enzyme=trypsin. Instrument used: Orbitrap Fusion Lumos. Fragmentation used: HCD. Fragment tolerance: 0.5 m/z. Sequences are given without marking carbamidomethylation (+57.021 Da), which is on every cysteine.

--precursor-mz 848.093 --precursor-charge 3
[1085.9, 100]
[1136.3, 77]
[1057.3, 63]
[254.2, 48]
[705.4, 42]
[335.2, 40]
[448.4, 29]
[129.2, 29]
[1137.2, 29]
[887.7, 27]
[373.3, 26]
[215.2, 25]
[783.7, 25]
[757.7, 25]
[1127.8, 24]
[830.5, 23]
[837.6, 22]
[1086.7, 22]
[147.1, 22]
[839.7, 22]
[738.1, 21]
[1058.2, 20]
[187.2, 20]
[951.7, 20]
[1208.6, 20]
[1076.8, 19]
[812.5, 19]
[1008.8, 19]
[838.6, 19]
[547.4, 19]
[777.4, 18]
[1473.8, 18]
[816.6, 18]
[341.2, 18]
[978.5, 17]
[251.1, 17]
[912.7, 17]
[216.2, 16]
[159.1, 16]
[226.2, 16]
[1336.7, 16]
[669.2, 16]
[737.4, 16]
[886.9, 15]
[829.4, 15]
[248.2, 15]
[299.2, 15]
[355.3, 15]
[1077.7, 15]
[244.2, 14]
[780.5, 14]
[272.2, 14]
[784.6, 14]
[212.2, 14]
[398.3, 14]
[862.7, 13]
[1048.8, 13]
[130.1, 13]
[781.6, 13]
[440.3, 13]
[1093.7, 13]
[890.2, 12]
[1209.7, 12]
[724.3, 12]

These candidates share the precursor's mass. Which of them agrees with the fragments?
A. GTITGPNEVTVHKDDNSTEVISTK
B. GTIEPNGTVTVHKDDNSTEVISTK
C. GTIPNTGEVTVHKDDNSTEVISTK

A

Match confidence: firm
Peak identities: 129.2 y1-H2O, 147.1 y1, 159.1 b2, 244.2 a3, 248.2 y2, 254.2 b3-H2O, 272.2 b3, 335.2 y3, 355.3 b4-H2O, 373.3 b4, 448.4 y4, 547.4 y5 or y10(2+), 669.2 y12(2+), 705.4 y19(3+), 724.3 y20(3+), 737.4 y13(2+), 777.4 y7, 837.6 y15(2+), 886.9 y16(2+), 951.7 y17(2+), 978.5 y9, 1008.8 y18(2+), 1057.3 y19(2+), 1085.9 y20(2+), 1093.7 y10, 1136.3 y21(2+), 1208.6 y11, 1209.7 y11 isotope, 1336.7 y12, 1473.8 y13